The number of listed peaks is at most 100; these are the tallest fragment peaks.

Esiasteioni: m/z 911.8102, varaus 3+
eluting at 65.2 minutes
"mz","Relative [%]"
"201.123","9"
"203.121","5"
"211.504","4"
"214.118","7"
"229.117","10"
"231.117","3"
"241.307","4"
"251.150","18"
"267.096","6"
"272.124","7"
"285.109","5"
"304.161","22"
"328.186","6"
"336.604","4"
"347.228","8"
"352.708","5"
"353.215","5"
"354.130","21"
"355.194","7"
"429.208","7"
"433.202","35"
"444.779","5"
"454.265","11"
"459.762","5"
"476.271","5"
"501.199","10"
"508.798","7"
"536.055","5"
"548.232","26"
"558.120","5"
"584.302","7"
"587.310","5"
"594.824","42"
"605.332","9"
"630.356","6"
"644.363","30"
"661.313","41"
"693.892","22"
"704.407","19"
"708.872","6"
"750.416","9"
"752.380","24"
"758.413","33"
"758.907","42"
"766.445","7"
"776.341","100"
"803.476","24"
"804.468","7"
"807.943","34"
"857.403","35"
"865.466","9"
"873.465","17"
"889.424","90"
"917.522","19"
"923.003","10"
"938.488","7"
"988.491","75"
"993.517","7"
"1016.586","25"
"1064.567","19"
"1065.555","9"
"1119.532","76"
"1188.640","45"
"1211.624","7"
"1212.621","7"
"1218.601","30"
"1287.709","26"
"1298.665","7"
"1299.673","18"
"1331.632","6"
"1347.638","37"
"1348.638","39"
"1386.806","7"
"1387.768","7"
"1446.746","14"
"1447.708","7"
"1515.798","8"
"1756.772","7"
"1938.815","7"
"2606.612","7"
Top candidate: IHPSK(+42.01)VVNVGDVVEVMVLDIDEER - 0.99
Modifications: acetylation on K5
Molecular formula: C119H197N31O40S
Monoisotopic mass: 2732.4055 Da
Bond coverage: 18 of 23
Matched peaks: internal VE-CO 201.123 | internal VM-CO 203.121 | internal VN 214.118 | internal VE 229.117 | internal VM 231.117 | b2 251.150 | internal VGD 272.124 | y2 304.161 | internal VVE 328.186 | b6++ 352.708 | internal PSK(+42.01) 355.194 | y3 433.202 | internal PSK(+42.01)V 454.265 | b9++ 508.798 | y4 548.232 | b11++ 594.824 | b5 605.332 | b12++ 644.363 | y5 661.313 | b13++ 693.892 | b6 704.407 | b14++ 758.413 | y6 776.341 | b7 803.476 | b15++ 807.943 | b16++ 873.465 | y7 889.424 | b8 917.522 | b17++ 923.003 | y8 988.491 | b9 1016.586 | y9 1119.532 | b11 1188.640 | y10 1218.601 | b12 1287.709 | y11 1347.638 | y11 isotope 1348.638 | b14 1515.798

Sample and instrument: Sample details: method: data-dependent acquisition. Digested with trypsin. Fragmentation = HCD.